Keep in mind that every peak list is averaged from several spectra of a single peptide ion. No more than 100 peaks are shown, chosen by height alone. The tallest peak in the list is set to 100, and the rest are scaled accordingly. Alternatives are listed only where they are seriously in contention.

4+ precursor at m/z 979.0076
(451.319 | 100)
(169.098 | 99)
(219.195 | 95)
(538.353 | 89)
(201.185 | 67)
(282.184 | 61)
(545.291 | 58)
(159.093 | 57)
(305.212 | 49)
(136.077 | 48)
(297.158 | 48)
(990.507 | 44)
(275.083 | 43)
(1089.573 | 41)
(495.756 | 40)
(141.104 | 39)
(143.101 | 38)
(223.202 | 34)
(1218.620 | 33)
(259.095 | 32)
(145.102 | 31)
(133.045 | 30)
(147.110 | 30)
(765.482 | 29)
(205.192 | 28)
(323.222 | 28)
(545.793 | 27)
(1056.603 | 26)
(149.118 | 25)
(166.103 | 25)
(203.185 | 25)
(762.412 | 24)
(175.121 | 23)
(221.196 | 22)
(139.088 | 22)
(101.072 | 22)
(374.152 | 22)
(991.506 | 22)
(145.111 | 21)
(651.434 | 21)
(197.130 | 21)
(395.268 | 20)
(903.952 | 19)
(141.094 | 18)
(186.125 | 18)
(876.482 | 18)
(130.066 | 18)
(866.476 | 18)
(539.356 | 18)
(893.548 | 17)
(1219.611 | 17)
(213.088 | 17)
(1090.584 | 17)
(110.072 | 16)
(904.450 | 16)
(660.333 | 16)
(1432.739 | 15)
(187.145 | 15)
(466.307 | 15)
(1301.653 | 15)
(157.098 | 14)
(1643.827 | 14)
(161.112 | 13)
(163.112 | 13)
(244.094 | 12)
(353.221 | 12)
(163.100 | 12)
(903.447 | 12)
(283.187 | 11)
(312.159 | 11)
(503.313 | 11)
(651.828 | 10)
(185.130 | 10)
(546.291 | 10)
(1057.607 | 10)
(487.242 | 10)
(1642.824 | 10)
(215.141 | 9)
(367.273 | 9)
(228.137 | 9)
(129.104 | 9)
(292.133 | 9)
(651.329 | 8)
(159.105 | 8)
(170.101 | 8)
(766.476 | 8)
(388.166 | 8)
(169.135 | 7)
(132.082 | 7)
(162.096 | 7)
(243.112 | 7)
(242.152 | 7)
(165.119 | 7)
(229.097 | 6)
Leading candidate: (itraq8)-PTC(cam)VNNVETLC(cam)NVPAILAN(deam)GVEWYQNISK(itraq8)
How sure: good, 90%
Lower-ranked matches: (itraq8)-PTC(cam)VNNVETLC(cam)N(deam)VPAILANGVEWYQNISK(itraq8) [speculative, 5%]
Mods: an iTRAQ 8-plex tag on the N-terminus, carbamidomethylation on C3, carbamidomethylation on C11, deamidation on N19 and an iTRAQ 8-plex tag on K29; Calculated mass: 3912.0011 Da; Share of listed intensity explained: 42%; Backbone bonds with an ion: 14 of 28; Order not shown by the fragments: P1-T2, C3-V4, T9-L10, C11-A18, N19-W23
Peaks accounted for, taking the likeliest candidate: 451.319 = y_1; 538.353 = y_2; 651.434 = y_3; 765.482 = y_4; 893.548 = y_5; 1056.603 = y_6; 1642.824 = y_11; 503.313 = b_2; 762.412 = b_4; 876.482 = b_5; 990.507 = b_6; 1089.573 = b_7; 1218.620 = b_8; 1432.739 = b_10; 1301.653 = b_9-H2O; 244.094 = int(AN(deam)G); 282.184 = int(PAI); 374.152 = int(C(cam)VN); 388.166 = int(LC(cam)N); 395.268 = int(PAIL); 466.307 = int(PAILA); 487.242 = int(LC(cam)NV); 101.072 = imm Q; 133.045 = imm C(cam); 136.077 = imm Y; 159.093 = imm W; 305.212 = intact tag; 283.187 = int(PAI) 13C; 539.356 = y_2 13C; 766.476 = y_4 13C; 991.506 = b_6 13C; 1057.607 = y_6 13C; 1090.584 = b_7 13C; 1219.611 = b_8 13C; 1643.827 = y_11 13C

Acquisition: Sampled organism(s): Escherichia coli. Fragmentation type: HCD.